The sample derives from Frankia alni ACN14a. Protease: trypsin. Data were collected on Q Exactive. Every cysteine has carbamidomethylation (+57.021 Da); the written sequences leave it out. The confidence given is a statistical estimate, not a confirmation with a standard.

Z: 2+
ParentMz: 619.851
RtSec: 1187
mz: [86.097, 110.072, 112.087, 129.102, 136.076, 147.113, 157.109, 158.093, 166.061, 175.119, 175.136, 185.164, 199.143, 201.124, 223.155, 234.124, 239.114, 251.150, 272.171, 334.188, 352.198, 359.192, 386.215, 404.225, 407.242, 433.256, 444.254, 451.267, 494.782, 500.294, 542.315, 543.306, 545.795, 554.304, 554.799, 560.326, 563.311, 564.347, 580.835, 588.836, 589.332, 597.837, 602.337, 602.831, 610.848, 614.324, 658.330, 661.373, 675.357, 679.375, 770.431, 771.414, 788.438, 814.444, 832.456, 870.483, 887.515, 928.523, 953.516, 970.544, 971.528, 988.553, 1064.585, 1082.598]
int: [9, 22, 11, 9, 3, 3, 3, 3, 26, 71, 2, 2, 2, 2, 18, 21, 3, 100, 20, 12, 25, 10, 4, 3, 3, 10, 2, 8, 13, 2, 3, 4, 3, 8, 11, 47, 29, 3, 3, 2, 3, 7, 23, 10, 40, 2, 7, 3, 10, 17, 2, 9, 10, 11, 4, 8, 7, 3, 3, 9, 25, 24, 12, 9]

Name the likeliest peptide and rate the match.
LHTVLDATGRR
P(correct): 0.99
Also possible: n/a

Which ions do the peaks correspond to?
y1 +R: 175.119
y5: 560.326
y6 +D: 675.357
y7 +L: 788.438
y8 2+ +V: 444.254
y9 +T: 988.553
y9 2+: 494.782
y10 2+ +H: 563.311
b2 +LH: 251.150
b3 +T: 352.198
b4 +V: 451.267
b5 +L: 564.347
b6 +D: 679.375
b10: 1064.585
y1-H2O: 157.109
y1-NH3: 158.093
y5-H2O: 542.315
y5-NH3: 543.306
y6-NH3: 658.330
y7-H2O: 770.431
y7-NH3: 771.414
y8-NH3: 870.483
y9-H2O: 970.544
y9-NH3: 971.528
y10-H2O 2+: 554.304
y10-NH3 2+: 554.799
b3-H2O: 334.188
b4-H2O: 433.256
b6-H2O: 661.373
a2: 223.155
parent-H2O 2+: 610.848
TV internal: 201.124
HT internal: 239.114
ATGR internal: 386.215
imm. L/I: 86.097
imm. H: 110.072
imm. R-NH3: 112.087